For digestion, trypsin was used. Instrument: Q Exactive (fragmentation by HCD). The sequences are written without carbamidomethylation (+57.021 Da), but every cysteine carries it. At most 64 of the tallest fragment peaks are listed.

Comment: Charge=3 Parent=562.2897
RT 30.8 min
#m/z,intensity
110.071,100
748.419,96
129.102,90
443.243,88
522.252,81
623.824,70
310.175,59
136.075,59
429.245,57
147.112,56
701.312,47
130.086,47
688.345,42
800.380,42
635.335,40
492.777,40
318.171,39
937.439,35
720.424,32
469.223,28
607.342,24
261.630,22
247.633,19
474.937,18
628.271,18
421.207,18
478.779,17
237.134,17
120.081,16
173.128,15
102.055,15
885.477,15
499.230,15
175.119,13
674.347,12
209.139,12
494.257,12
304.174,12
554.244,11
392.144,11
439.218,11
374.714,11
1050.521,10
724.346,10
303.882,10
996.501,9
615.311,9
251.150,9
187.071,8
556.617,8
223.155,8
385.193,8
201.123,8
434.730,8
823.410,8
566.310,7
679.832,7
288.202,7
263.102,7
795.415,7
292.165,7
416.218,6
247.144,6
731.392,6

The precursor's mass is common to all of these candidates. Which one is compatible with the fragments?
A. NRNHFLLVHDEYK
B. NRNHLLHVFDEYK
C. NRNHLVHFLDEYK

B, i.e. NRNHLLHVFDEYK. Ion types: b and y; matched: 10 for A, 22 for B and 13 for C.

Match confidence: 99%
Peak assignments:
  102.055 imm E
  110.071 imm H
  120.081 imm F
  129.102 y1-H2O
  130.086 y1-NH3
  136.075 imm Y
  147.112 y1
  209.139 internal HV-CO
  223.155 internal HL-CO
  237.134 internal HV
  247.144 internal VF
  251.150 internal HL
  261.630 b4++
  263.102 internal FD
  292.165 y2-H2O
  310.175 y2
  318.171 b5++
  374.714 b6++
  385.193 b3
  392.144 internal FDE
  421.207 y3-H2O
  434.730 b7-NH3++
  439.218 y3
  443.243 b7++
  469.223 y7++
  492.777 b8++
  494.257 a4
  499.230 internal HVFD
  522.252 b4
  554.244 y4
  556.617 parent-NH3+++
  566.310 b9++
  607.342 a5
  615.311 b10-NH3++
  623.824 b10++
  635.335 b5
  679.832 b11-NH3++
  688.345 b11++
  701.312 y5
  720.424 a6
  731.392 b6-NH3
  748.419 b6
  800.380 y6
  885.477 b7
  937.439 y7
  1050.521 y8